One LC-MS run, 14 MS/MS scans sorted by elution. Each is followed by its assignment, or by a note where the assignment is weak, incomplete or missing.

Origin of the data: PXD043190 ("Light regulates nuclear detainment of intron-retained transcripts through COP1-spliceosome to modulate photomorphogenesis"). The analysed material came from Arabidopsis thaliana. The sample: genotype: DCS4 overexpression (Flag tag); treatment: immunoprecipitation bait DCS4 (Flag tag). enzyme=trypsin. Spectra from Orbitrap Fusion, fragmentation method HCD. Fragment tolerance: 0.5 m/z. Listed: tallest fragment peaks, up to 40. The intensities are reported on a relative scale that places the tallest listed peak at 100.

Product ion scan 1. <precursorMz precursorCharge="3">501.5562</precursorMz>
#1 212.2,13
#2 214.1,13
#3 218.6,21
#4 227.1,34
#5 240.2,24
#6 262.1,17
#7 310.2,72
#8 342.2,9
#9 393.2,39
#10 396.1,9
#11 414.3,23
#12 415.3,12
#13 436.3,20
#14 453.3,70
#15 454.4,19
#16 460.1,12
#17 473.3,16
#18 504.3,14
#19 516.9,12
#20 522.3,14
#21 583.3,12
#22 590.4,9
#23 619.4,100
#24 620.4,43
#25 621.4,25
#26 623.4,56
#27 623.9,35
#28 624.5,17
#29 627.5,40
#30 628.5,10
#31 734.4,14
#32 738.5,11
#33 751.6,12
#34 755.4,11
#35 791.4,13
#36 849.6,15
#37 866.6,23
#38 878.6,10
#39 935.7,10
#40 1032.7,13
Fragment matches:
240.2,b2-H2O
262.1,y2
310.2,y5^2
393.2,y3
396.1,y7^2
453.3,b4-H2O
454.4,b4-H2O M+1
504.3,y4-H2O
516.9,y10^2
522.3,y4
619.4,y5
620.4,y5 M+1
623.4,y12^2
734.4,y6
791.4,y7
Assignment: EQGRPGSGDPEMDK, probability 0.99
Chemical formula: C59H95N19O25S | Intensity explained: 55%

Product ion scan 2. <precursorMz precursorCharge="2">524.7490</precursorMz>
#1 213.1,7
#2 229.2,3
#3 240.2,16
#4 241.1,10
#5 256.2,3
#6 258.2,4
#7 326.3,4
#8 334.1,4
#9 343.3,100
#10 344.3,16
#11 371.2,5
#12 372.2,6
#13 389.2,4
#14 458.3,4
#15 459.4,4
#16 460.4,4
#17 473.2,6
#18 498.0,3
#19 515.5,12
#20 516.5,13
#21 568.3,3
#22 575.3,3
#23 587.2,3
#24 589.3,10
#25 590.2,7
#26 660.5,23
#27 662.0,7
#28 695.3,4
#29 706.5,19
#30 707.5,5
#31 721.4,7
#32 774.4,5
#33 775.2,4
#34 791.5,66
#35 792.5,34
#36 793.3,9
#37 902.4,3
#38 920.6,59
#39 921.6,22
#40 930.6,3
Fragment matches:
229.2,y2-NH3
240.2,b2-H2O
258.2,b2
326.3,y3-NH3
343.3,y3
371.2,b3-H2O
372.2,b3-NH3
389.2,b3
458.3,y4
460.4,b4
515.5,prec-H2O^2
589.3,y5
660.5,y6
706.5,b6
707.5,b6 M+1
774.4,y7-NH3
791.5,y7
792.5,y7 M+1
902.4,y8-H2O
920.6,y8
921.6,y8 M+1
Assignment: KEMAMDPAR, probability 0.99
Chemical formula: C42H73N13O14S2 | Intensity explained: 78%

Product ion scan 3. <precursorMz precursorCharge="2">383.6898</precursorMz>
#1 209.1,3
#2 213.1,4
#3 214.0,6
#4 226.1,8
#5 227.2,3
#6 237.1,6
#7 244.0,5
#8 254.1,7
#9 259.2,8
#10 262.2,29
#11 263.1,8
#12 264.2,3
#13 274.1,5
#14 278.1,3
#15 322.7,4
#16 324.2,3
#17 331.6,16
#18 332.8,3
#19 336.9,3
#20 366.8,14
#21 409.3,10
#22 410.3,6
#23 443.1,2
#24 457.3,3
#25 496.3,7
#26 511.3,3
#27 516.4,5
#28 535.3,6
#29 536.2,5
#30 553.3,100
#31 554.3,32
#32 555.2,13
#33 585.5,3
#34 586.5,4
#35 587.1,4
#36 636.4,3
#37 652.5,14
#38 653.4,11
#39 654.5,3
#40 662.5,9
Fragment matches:
254.1,b3-NH3
262.2,y2
409.3,y3
496.3,y4
535.3,y5-H2O
553.3,y5
554.3,y5 M+1
652.5,y6
Assignment: NVGSFDK, probability 0.99
Chemical formula: C33H51N9O12 | Intensity explained: 54%

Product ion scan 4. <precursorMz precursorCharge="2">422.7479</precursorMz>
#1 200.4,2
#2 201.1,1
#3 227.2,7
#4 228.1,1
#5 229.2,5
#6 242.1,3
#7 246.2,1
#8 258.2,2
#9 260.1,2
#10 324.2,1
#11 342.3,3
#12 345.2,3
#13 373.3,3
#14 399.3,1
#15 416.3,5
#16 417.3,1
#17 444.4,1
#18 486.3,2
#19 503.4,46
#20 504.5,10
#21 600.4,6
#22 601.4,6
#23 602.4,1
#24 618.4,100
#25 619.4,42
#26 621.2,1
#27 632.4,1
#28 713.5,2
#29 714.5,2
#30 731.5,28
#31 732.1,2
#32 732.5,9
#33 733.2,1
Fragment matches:
227.2,b2
229.2,y2-NH3
246.2,y2
416.3,y4
417.3,y4 M+1
503.4,y5
504.5,y5 M+1
600.4,y6-H2O
618.4,y6
619.4,y6 M+1
713.5,y7-H2O
731.5,y7
Assignment: IIDSGLAR, probability 0.50 / LLDSQLR, probability 0.50
The evidence is split between these peptides.

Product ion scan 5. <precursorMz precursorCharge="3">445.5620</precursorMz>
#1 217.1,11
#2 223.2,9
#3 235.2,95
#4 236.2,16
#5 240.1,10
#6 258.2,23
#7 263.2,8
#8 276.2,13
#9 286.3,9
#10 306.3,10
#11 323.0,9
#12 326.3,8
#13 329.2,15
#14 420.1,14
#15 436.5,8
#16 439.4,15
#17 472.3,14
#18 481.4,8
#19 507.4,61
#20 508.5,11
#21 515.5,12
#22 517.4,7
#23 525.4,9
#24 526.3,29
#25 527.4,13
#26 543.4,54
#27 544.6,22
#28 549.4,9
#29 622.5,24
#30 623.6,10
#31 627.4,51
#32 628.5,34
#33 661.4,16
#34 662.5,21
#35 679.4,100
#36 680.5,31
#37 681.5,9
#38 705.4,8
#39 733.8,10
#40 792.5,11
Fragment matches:
258.2,b2
263.2,b5-H2O^2
306.3,y2
420.1,y3
472.3,b4
507.4,y4
508.5,y4 M+1
515.5,b10^2 or a5
525.4,b5-H2O
526.3,b5-NH3
527.4,b5-NH3 M+1
543.4,b5
544.6,b5 M+1
622.5,y5
623.6,y5 M+1
679.4,y6
680.5,y6 M+1
792.5,y7
Assignment: KETLALGDSNMR, probability 0.99
Chemical formula: C54H95N17O20S | Intensity explained: 54%

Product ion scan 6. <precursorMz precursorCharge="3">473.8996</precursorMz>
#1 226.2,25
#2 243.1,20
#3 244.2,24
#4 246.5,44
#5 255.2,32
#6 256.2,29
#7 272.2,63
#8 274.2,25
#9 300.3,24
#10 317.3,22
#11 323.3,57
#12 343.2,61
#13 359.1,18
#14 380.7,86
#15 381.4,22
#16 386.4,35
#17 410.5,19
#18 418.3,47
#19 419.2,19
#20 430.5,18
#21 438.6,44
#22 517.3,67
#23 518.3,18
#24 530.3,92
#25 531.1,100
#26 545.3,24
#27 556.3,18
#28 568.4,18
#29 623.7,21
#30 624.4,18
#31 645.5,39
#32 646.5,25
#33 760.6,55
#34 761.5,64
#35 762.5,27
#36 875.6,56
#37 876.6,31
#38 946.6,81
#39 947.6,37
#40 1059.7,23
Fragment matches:
323.3,y5^2
380.7,y6^2
418.3,y3
438.6,y7^2
517.3,y4
518.3,y4 M+1
530.3,y9^2
545.3,b5
623.7,y10^2 or b11^2
645.5,y5
760.6,y6
875.6,y7
876.6,y7 M+1
946.6,y8
947.6,y8 M+1
1059.7,y9
Assignment: SSWLADDKVQDR, probability 0.99
Chemical formula: C60H94N18O22 | Intensity explained: 50%

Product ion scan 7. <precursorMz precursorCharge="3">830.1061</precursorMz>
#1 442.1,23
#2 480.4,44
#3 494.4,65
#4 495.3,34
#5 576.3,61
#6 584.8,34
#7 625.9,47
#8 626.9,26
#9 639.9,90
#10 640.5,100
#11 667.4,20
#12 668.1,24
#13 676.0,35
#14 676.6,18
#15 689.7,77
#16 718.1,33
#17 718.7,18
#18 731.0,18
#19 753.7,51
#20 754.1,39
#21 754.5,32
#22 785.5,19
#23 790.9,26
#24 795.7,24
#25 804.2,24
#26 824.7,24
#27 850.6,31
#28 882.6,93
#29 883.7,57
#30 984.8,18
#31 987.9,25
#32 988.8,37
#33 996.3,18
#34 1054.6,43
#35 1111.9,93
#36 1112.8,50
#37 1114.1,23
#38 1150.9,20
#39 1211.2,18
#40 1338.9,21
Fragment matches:
442.1,y8^2
494.4,b8^2
576.3,b9^2
584.8,y16^3
639.9,b10^2
689.7,b11^2
718.1,b12^2
753.7,b13^2
785.5,y7
804.2,b14^2
850.6,b7
882.6,y8
883.7,y8 M+1
987.9,b8
1054.6,y10
1111.9,y11
1112.8,y11 M+1
1150.9,b9
1338.9,y13
Assignment: LQQRPNLHYQVGATPEGVEVPR, probability 0.90
Chemical formula: C109H174N34O33 | Intensity explained: 59%

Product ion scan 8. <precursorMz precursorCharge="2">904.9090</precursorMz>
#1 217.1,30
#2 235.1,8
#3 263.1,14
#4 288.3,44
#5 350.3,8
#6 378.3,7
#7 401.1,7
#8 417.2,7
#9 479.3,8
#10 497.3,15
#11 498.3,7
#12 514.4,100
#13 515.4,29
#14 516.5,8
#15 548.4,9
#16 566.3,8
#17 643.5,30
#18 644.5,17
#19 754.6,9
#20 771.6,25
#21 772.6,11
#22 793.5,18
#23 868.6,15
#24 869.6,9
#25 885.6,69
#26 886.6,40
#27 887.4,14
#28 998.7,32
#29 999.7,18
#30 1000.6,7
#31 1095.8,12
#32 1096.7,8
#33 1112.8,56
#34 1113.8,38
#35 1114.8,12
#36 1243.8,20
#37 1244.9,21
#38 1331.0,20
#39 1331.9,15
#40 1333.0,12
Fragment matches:
217.1,b2
288.3,y2
479.3,b4
497.3,y4-NH3
514.4,y4
515.4,y4 M+1
548.4,b5-H2O
566.3,b5
643.5,y5
754.6,y6-NH3
771.6,y6
772.6,y6 M+1
793.5,b7-H2O
868.6,y7-NH3
869.6,y7-NH3 M+1
885.6,y7
886.6,y7 M+1
998.7,y8
999.7,y8 M+1
1095.8,y9-NH3
1096.7,y9-NH3 M+1
1112.8,y9
1113.8,y9 M+1
1243.8,y10
1331.0,y11
1331.9,y11 M+1
Assignment: TDFDSMNLNQEPEIR, probability 0.99
Chemical formula: C75H117N21O29S | Intensity explained: 82%

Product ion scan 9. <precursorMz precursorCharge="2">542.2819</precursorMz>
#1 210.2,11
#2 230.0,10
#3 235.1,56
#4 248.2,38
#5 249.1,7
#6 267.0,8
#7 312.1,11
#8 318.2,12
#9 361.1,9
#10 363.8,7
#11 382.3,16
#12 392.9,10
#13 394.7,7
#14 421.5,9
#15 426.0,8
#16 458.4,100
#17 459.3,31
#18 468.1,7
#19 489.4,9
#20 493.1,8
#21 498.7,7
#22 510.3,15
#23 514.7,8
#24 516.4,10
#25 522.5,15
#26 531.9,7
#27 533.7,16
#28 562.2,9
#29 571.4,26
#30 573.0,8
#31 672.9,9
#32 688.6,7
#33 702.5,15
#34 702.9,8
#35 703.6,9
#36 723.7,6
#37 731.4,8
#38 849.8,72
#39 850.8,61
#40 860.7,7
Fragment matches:
235.1,b2
248.2,y2
361.1,y3
382.3,b3
458.4,y4
459.3,y4 M+1
571.4,y5
702.5,y6
Assignment: SM[Oxidation]FMIPITK, probability 0.99
Chemical formula: C49H82N10O13S2 | Intensity explained: 42%

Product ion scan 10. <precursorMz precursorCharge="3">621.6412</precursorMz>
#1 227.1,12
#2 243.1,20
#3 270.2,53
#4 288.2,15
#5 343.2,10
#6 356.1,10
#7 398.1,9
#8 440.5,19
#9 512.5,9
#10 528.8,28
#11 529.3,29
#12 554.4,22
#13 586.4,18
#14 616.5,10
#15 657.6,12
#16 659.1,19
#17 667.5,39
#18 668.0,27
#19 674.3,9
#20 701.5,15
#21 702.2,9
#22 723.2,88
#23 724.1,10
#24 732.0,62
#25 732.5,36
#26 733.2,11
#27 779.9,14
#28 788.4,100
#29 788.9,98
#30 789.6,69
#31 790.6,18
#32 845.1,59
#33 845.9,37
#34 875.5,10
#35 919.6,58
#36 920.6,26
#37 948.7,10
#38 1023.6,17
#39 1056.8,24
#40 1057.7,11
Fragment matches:
270.2,b3-H2O
288.2,b3
343.2,y3
440.5,y4
512.5,b5-H2O
528.8,y10^2
554.4,y6
667.5,y12^2
701.5,y7
732.0,y13^2
788.4,y8 or y14^2
845.1,y15^2
919.6,y9
920.6,y9 M+1
1056.8,y10
1057.7,y10 M+1
Assignment: SSLLEYNHMSFGGPPVK, probability 0.99
Chemical formula: C84H127N21O25S | Intensity explained: 48%

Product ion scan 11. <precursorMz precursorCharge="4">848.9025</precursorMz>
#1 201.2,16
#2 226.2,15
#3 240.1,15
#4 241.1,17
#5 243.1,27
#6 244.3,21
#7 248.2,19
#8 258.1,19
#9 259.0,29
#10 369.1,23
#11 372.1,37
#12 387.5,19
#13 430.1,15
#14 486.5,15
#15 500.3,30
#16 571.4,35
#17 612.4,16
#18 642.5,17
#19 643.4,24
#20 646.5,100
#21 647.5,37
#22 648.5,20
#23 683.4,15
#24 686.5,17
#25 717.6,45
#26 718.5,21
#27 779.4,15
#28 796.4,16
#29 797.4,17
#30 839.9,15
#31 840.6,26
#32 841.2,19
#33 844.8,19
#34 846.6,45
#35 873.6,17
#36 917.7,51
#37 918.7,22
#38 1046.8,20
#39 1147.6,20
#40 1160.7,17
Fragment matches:
243.1,b2
248.2,y2
372.1,b3
500.3,b4
571.4,b5
642.5,b6
646.5,y6
647.5,y6 M+1
717.6,y7
718.5,y7 M+1
796.4,b8-H2O
797.4,b8-NH3
844.8,prec-H2O^4
846.6,y8
917.7,y9
918.7,y9 M+1
1046.8,y10
1147.6,y11
Assignment: [Acetyl]-AEEQAATAMETSAVEKQPETTTEAEAPSLTTK, probability 0.90
Chemical formula: C140H230N36O59S | Intensity explained: 59%

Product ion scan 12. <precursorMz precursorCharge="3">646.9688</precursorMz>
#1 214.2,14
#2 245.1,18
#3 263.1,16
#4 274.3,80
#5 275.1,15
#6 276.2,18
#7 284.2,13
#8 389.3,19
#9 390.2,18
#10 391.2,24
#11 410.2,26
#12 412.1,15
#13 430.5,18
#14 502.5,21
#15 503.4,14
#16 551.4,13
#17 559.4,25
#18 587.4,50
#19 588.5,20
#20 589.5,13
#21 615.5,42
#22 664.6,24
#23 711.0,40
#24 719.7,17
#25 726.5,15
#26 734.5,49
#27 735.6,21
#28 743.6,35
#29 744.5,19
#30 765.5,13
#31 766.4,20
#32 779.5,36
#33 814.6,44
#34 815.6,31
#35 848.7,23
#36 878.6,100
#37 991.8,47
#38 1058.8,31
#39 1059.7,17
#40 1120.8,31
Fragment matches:
274.3,y2
276.2,b2
389.3,y3
391.2,b3
502.5,y4
559.4,a5
587.4,b5
588.5,b5 M+1
615.5,y5
719.7,b12^2
726.5,y12^2 or y6-NH3
734.5,b6
735.6,b6 M+1
743.6,y6
744.5,y6 M+1
814.6,y7
1058.8,y9
1059.7,y9 M+1
Assignment: M[Oxidation]QDPVFM[Oxidation]DEAQLIDVR, probability 0.99
Chemical formula: C82H131N21O29S2 | Intensity explained: 50%

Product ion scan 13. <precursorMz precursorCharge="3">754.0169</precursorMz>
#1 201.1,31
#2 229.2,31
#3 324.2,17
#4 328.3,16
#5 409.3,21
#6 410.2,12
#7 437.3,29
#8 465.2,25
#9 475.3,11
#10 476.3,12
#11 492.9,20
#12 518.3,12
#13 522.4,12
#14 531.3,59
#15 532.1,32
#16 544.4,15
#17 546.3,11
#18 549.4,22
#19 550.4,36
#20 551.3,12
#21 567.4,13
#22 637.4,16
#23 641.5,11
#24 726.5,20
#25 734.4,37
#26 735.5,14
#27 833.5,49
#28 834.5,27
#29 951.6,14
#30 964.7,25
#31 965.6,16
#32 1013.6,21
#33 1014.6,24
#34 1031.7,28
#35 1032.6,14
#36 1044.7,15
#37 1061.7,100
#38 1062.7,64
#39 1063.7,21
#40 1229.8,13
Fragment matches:
324.2,b3-NH3 or y5^2
437.3,b4-NH3
518.3,y4
531.3,y9^2
549.4,b5-H2O
550.4,b5-NH3
551.3,b5-NH3 M+1
567.4,b5
637.4,b6-NH3
734.4,y6
735.5,y6 M+1
833.5,y7
834.5,y7 M+1
951.6,y17-H2O^2
964.7,y8
965.6,y8 M+1
1013.6,b9-H2O
1014.6,b9-NH3
1031.7,b9
1032.6,b9 M+1
1044.7,y9-NH3
1061.7,y9
1062.7,y9 M+1
1229.8,y11
Assignment: QPDLLSM[Oxidation]DDPAPMVSELEEK, probability 0.90
Chemical formula: C95H154N22O37S2 | Intensity explained: 69%

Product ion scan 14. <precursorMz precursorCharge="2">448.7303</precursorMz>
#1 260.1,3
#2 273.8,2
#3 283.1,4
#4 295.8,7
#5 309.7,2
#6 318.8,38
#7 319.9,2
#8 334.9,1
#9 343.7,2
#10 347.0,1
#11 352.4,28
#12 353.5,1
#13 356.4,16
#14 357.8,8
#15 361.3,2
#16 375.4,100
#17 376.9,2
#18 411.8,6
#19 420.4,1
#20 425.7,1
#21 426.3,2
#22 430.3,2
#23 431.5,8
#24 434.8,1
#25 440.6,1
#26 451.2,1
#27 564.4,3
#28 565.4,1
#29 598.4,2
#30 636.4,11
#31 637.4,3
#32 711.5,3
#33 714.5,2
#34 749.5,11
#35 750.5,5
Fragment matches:
318.8,y5^2
375.4,y3
636.4,y5
637.4,b5
750.5,b6
Assignment: LM[Oxidation]NFDIK, probability 0.35 / GFAMETLK, probability 0.10
The evidence is split between these peptides.